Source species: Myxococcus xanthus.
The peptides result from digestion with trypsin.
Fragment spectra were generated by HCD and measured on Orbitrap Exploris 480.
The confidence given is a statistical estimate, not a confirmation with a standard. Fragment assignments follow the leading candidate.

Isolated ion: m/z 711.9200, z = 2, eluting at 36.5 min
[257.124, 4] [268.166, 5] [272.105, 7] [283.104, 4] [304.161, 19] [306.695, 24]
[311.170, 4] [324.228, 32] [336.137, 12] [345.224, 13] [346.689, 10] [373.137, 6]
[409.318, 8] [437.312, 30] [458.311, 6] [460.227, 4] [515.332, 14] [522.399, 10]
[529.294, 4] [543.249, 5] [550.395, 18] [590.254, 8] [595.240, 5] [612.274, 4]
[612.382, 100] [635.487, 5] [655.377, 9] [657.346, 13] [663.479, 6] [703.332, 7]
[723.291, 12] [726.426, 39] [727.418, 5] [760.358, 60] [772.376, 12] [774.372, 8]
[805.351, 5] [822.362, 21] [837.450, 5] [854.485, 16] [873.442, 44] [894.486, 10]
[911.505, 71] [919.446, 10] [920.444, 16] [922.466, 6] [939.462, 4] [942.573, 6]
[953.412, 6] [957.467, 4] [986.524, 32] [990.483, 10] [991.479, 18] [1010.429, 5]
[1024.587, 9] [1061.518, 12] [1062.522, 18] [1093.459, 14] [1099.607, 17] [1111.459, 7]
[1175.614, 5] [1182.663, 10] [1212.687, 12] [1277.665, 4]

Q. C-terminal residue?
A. Arginine, R.

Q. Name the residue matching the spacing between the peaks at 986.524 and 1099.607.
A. The step is 113.083; leucine or isoleucine (L/I) has residue mass 113.084 and matches it.

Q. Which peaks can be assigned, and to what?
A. y7 (760.36), y8 (873.44), y9 (986.52), b3 (324.23), b4 (437.31), y2 (304.16), b5 (550.40), y10 (1099.61), y11 (1212.69), a5 (522.40), y12 2+ (655.38), y5 (590.25), a4 (409.32), y6 (703.33), b6 (663.48), a6 (635.49)

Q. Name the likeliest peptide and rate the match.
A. LPLLLLGLNGDER
Probability: 99%
Apparently also in the isolation window: FGMMQQVMGTIGQNPGLLGR, 3+, precursor 712.35. Ions: b3 (336.14), y3 (345.22), y4 (458.31), y5 (515.33), y6 (612.38), b6 (723.29), y7 (726.43), b7 (822.36), y8 (854.49), y9 (911.51), b9 (1010.43), y10 (1024.59), y12 (1182.66)